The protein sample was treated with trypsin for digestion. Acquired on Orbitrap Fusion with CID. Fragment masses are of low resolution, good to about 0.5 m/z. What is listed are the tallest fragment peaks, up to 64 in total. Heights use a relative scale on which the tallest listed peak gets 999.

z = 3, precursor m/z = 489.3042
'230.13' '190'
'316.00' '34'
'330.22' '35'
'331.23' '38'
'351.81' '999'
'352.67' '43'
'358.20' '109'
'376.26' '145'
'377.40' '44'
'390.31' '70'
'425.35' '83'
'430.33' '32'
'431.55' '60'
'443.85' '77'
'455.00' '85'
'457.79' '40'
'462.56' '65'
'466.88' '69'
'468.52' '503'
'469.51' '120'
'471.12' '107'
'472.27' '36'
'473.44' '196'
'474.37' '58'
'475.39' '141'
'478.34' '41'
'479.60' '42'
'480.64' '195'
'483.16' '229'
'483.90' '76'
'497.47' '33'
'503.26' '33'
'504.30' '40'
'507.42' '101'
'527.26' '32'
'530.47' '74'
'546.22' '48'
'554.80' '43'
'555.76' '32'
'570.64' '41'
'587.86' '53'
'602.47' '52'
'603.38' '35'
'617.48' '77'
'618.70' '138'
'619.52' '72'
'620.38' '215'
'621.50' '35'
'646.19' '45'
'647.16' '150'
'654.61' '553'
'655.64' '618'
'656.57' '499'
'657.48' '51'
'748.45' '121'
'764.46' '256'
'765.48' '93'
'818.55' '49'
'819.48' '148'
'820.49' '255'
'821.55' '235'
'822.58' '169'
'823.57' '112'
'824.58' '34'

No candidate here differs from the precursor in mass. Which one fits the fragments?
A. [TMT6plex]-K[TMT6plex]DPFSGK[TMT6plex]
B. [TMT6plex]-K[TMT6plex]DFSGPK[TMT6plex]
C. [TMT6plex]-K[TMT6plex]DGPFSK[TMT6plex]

B, [TMT6plex]-K[TMT6plex]DFSGPK[TMT6plex].

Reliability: 99%
Labelled peaks:
  351.81 b2++
  358.20 y1-H2O
  376.26 y1
  377.40 y1 isotope
  425.35 b3++
  468.52 b4++
  473.44 y2
  474.37 y2 isotope
  497.47 b5++
  530.47 y3
  617.48 y4
  764.46 y5
  765.48 y5 isotope